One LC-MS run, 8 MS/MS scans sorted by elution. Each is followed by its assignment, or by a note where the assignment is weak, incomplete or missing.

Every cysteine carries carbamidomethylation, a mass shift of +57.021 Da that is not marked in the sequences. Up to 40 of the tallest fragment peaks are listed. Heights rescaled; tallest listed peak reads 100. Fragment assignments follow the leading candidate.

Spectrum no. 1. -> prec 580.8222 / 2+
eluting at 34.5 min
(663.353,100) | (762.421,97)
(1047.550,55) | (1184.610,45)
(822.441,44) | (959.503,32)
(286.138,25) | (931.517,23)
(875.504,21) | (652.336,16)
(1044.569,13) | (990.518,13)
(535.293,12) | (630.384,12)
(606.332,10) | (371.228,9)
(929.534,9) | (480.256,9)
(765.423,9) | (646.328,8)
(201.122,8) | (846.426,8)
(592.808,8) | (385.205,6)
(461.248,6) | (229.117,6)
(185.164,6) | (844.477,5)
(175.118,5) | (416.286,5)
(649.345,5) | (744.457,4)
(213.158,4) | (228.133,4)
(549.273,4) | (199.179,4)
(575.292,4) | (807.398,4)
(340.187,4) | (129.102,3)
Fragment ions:
175.118 y1
535.293 y4
606.332 y5
663.353 y6
762.421 y7
875.504 y8
1047.550 y10
286.138 b3
461.248 y3-NH3
646.328 y6-NH3
185.164 int. IV-CO
201.122 int. DI-CO
213.158 int. IV
228.133 int. VGA
229.117 int. DI
385.205 int. GDIV
Suggested sequence: IGDIVGAGW[Trp->Kynurenin]IR
P(correct): 0.85
Lower-ranked matches: something unlisted [0.15]
PTMs: oxidation to kynurenine on W9; Backbone bonds with an ion: 7 of 10; Protein match: Enoyl reductase (ER) domain-containing protein (PPAR00522_LOCUS15430, A0A7S0VAU5); Order not shown by the fragments: G2-D3, G8-I10

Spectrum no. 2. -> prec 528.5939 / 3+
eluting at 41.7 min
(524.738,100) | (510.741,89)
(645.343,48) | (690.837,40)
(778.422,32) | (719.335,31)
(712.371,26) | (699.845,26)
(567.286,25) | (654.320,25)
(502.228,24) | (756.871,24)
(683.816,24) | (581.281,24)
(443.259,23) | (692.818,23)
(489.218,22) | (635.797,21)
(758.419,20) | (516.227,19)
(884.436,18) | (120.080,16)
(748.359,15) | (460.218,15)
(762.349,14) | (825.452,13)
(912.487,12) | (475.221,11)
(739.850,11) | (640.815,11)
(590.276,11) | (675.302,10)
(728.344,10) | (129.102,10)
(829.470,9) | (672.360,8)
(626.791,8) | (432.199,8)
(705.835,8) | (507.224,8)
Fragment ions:
699.845 y12^2
756.871 y13^2
129.102 y1-H2O
690.837 y12-H2O^2
748.359 y13-NH3^2
120.080 imm(F)
Suggested sequence: ANGQILAVNEIFEK and a calcium ion in place of two protons (+37.947 Da), position not fixed by the fragments
P(correct): 0.35
Lower-ranked matches: CM[Oxidation]GGHIQGRLWPR [0.10]; something unlisted [0.55]
More than one sequence is compatible with the scan.

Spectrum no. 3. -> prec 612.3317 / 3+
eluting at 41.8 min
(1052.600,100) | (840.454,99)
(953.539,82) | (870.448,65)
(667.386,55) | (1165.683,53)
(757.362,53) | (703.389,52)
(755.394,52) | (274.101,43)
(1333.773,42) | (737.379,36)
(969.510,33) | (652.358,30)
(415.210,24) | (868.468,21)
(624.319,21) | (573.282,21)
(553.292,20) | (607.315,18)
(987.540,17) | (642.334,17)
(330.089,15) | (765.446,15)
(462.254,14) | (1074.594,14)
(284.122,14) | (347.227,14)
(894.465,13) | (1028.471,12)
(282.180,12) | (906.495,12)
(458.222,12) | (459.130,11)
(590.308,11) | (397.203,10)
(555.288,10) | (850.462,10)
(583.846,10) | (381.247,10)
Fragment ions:
347.227 y3
462.254 y4
590.308 y5
703.389 y6
840.454 y7
953.539 y8
1052.600 y9
1165.683 y10
1333.773 y12
667.386 y12^2
274.101 b3
573.282 y5-NH3
282.180 int. PAL
284.122 int. DPA
381.247 int. PALV
397.203 int. IDPA
Suggested sequence: TGDIDPALVLHLQN[Deamidated]SLK
P(correct): 0.98
PTMs: deamidation on N14; Backbone bonds with an ion: 10 of 16; Protein match: Probable acetate kinase (PPAR00522_LOCUS19293, A0A7S0VF08); Order not shown by the fragments: T1-D3, I4-D5, P6-A7, S15-K17

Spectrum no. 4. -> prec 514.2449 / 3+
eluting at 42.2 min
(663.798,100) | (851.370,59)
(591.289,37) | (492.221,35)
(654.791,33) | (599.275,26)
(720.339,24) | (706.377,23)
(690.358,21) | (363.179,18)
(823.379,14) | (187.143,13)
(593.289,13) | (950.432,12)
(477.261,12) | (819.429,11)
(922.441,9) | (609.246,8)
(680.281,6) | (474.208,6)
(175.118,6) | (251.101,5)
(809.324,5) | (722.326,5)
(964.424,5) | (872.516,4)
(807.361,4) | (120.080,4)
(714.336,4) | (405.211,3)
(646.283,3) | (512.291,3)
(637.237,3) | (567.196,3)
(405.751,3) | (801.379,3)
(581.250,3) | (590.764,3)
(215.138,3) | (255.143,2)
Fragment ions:
175.118 y1
363.179 y3
492.221 y4
591.289 y5
690.358 y6
599.275 y10^2
663.798 y11^2
720.339 y12^2
215.138 b2
609.246 b5
722.326 b6
851.370 b7
950.432 b8
474.208 y4-H2O
590.764 y10-NH3^2
654.791 y11-H2O^2
187.143 a2
581.250 a5
823.379 a7
922.441 a8
Suggested sequence: TLENELEVVEGMR, carrying a sodium ion in place of a proton (+21.982 Da) at an undetermined site
P(correct): 0.90
Protein match: Uncharacterized protein (PPAR00522_LOCUS16354, A0A7S0V829)

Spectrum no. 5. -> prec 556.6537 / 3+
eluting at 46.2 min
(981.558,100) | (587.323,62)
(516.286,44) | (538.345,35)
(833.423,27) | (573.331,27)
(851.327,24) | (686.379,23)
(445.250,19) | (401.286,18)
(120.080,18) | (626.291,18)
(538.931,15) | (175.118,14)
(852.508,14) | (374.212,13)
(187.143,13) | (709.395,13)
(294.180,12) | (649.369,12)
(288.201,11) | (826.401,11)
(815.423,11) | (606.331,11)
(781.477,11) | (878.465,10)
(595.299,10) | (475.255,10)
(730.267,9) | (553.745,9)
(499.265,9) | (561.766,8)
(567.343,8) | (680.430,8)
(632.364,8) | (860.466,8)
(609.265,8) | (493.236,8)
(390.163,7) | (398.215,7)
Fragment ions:
175.118 y1
374.212 y4
445.250 y5
516.286 y6
587.323 y7
567.343 b5
680.430 b6
781.477 b7
852.508 b8
981.558 b9
499.265 y6-NH3
Suggested sequence: KPLDLLTAEVAAAAGAR picked at isotope +1
P(correct): 0.99
PTMs: none; Backbone bonds with an ion: 10 of 16; Protein match: Uncharacterized protein (PPAR00522_LOCUS7560, A0A7S0UX95); Order not shown by the fragments: K1-L5, A14-A16

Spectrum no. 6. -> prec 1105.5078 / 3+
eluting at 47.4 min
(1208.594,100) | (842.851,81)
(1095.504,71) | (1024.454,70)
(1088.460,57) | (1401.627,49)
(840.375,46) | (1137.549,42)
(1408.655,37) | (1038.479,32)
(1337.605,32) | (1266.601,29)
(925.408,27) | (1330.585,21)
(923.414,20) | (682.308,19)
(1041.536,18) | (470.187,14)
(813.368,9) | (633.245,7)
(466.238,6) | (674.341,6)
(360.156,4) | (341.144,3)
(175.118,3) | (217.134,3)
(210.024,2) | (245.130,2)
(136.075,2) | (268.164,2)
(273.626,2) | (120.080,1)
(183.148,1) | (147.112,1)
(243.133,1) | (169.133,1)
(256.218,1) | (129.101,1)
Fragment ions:
175.118 y1
466.238 y3
682.308 y5
840.375 y7
1088.460 y9
1330.585 y11
1401.627 y12
245.130 b2
360.156 b3
925.408 b8
1038.479 b9
1095.504 b10
1208.594 b11
923.414 y8-CH4SO
1137.549 y10-CH4SO
1408.655 y13-CH4SO
217.134 a2
243.133 int. EI
268.164 int. GIP
341.144 int. PDQ
470.187 int. PDQE
633.245 int. PDQEY
136.075 imm(Y)
Suggested sequence: LMDIDAEHLGIPDQEYAAEITM[Oxidation]SASEYQR picked at isotope +2
P(correct): 0.85
Lower-ranked matches: something unlisted [0.15]
PTMs: oxidation on M22; Backbone bonds with an ion: 13 of 28; Protein match: DNA sliding clamp PCNA (PPAR00522_LOCUS1929, A0A6U0TM54); Order not shown by the fragments: L1-M2, I4-H8, P12-A17, E19-I20, T21-M22, S23-A24, S25-E26, Y27-Q28

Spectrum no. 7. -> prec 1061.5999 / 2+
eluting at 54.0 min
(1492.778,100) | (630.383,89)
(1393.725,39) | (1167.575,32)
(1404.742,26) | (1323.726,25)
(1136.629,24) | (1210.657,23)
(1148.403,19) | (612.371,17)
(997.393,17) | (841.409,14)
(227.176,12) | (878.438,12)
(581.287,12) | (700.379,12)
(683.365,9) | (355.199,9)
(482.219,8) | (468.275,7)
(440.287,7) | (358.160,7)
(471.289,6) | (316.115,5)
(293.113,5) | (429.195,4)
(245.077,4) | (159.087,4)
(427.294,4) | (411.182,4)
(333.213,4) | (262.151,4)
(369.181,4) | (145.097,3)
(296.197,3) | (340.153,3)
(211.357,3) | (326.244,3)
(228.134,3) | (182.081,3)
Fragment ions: none made
Suggested sequence: no reliable match

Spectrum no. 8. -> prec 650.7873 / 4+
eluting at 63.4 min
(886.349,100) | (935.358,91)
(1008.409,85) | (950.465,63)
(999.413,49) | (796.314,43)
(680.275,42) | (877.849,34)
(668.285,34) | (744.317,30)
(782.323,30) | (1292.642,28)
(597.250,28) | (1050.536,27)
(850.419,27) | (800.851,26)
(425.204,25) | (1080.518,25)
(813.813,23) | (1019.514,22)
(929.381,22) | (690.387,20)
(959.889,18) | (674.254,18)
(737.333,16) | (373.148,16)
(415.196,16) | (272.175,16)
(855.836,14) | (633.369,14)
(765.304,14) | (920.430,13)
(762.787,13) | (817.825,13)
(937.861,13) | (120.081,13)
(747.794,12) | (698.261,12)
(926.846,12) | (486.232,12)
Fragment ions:
425.204 y3
597.250 y5
668.285 y6
782.323 y7
929.381 y8
886.349 y15^2
959.889 y16^2
1008.409 y17^2
415.196 b3
486.232 b4
765.304 y7-NH3
877.849 y15-NH3^2
999.413 y17-H2O^2
272.175 a2
373.148 int. WDA
120.081 imm(F)
Suggested sequence: LWDAVPFTEFDLQAFNAGDYDK with a potassium ion in place of a proton (+37.956 Da); the site is not settled
P(correct): 0.40
Lower-ranked matches: something unlisted [0.60]

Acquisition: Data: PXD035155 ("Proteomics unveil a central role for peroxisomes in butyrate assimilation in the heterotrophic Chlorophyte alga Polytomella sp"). The sample was prepared from Polytomella sp. SAG 198.80. Experimental condition: strain: SAG 198.80; material: cells; medium: HAP medium with acetate (1 gC/L); time: exponential growth phase. The protease used was trypsin. Instrument = Q Exactive HF.